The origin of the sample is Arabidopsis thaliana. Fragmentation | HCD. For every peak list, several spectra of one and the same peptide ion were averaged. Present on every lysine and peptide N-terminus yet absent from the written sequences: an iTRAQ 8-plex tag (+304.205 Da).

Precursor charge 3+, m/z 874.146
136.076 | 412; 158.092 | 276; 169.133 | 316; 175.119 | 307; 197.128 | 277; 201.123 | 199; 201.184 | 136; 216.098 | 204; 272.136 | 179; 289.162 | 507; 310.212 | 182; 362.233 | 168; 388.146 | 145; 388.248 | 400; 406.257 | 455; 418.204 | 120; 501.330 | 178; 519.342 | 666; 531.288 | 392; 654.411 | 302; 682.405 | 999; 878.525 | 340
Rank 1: TLYPVLLSNGNLISQGDIEGGR
Probability: 0.90
Modifications: only the fixed ones; Molecular formula: C108[13C]7H190N31[15N]O37; Calculated monoisotopic mass: 2619.4175 Da; Explained intensity: 90%; Backbone bonds with an ion: 8 of 21; Protein: Puromycin-sensitive aminopeptidase (MPA1, Q8H0S9); Protein positions: 154-175; Order taken from the database: P4-V5, L6-D17
Interpreted peaks:
136.076 | 412 [immonium Y]; 158.092 | 276 [y1-NH3]; 169.133 | 316 [internal PV-CO]; 175.119 | 307 [y1]; 197.128 | 277 [internal PV]; 201.123 | 199 [internal LS]; 201.184 | 136 [?]; 216.098 | 204 [internal SQ]; 272.136 | 179 [y3-NH3]; 289.162 | 507 [y3]; 310.212 | 182 [internal PVL]; 362.233 | 168 [?]; 388.146 | 145 [internal SQGD]; 388.248 | 400 [?]; 406.257 | 455 [b1]; 418.204 | 120 [y4]; 501.330 | 178 [b2-H2O]; 519.342 | 666 [b2]; 531.288 | 392 [y5]; 654.411 | 302 [a3]; 682.405 | 999 [b3]; 878.525 | 340 [b5]